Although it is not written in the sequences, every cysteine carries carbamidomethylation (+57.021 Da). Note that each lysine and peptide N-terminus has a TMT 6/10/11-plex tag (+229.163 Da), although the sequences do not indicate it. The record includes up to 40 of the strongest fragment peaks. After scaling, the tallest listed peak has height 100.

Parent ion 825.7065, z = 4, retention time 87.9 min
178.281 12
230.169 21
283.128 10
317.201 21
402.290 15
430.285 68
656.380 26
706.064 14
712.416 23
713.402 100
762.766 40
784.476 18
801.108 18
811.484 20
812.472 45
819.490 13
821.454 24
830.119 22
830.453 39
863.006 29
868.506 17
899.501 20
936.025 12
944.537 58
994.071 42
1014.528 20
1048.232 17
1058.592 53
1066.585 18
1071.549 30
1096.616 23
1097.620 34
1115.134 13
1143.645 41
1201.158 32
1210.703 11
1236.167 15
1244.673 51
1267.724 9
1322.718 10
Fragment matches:
m/z 1066.585: y7
m/z 819.490: y10++ +TKI
m/z 863.006: y11++ +S
m/z 944.537: y12++ +Y
m/z 994.071: y13++ +V
m/z 1058.592: y14++ +E
m/z 706.064: y14+++
m/z 1115.134: y15++ +I
m/z 1143.645: y16++ +G
m/z 762.766: y16+++
m/z 1201.158: y17++ +N(deam)
m/z 801.108: y17+++
m/z 1244.673: y18++ +S
m/z 830.119: y18+++
m/z 1322.718: y20++ +GV
m/z 317.201: b1 +S
m/z 430.285: b2 +L
m/z 656.380: b4 +PE
m/z 713.402: b5 +G
m/z 812.472: b6 +V
m/z 899.501: b7 +S
m/z 1014.528: b8 +N(deam)
m/z 1071.549: b9 +G
m/z 936.025: y12-NH3++
m/z 1236.167: y18-NH3++
m/z 402.290: a2
m/z 784.476: a6
m/z 821.454: precursor-NH3++++
m/z 230.169: cleaved tag
m/z 830.453: y18+++ M+1
Proposed peptides:
1) SLPEGVSN(deam)GIEVYSTKISCKVTSR 99%
Modified residues: deamidation on N8 | Chemical formula: C135[13C]12H246N33[15N]3O46S | Calculated mass: 3298.8051 Da | Mass error: -2.5 ppm | Matched intensity: 84% | Bonds covered: 14 of 23 | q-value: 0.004 | Observed mass: 3298.797 Da | Order taken from the database: P3-E4, T15-I17, S18-R24

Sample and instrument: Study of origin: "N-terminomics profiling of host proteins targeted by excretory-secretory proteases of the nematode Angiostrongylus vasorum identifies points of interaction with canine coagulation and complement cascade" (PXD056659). Species listed for the study: Canis lupus familiaris and Angiostrongylus vasorum. Cleavage enzyme: trypsin. The spectra come from Orbitrap Fusion Lumos, and fragmentation was by HCD.